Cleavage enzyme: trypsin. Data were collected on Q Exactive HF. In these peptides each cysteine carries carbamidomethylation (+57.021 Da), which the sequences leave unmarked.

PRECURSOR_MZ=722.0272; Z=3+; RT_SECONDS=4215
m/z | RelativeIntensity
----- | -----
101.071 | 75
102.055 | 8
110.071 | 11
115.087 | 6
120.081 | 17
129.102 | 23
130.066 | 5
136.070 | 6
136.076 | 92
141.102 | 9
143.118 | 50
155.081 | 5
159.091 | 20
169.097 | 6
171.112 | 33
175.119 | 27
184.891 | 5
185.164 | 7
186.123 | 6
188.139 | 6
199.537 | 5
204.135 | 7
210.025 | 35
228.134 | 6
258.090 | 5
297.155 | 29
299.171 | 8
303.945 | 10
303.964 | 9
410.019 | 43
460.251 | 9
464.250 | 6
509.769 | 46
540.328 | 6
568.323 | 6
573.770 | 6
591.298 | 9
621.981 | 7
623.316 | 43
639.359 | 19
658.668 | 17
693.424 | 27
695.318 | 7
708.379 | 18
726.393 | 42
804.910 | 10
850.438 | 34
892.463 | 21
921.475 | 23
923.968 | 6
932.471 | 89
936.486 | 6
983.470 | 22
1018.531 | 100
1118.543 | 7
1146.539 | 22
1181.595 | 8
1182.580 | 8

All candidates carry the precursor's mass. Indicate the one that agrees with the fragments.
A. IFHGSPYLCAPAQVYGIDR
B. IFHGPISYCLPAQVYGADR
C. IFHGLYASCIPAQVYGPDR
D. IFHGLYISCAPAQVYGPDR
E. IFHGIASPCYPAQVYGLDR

E fits best. b and y ion matches: 9 for A, 1 for B, 2 for C, 2 for D and 15 for E.

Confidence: very strong, 99%
Matched peaks: 101.071 imm Q, 110.071 imm H, 120.081 imm F, 136.076 imm Y, 141.102 PA-CO internal, 143.118 GI-CO internal, 169.097 PA internal, 171.112 GI internal, 175.119 y1, 228.134 QV internal, 258.090 PC internal, 297.155 PAQ internal, 299.171 AQV internal, 460.251 y4, 509.769 y9²⁺, 540.328 a5, 568.323 b5, 573.770 b10²⁺, 591.298 y10²⁺, 623.316 y5, 639.359 b6, 708.379 b7-H2O, 726.393 b7, 850.438 y7, 921.475 y8, 983.470 b9, 1018.531 y9, 1118.543 a10, 1146.539 b10, 1181.595 y10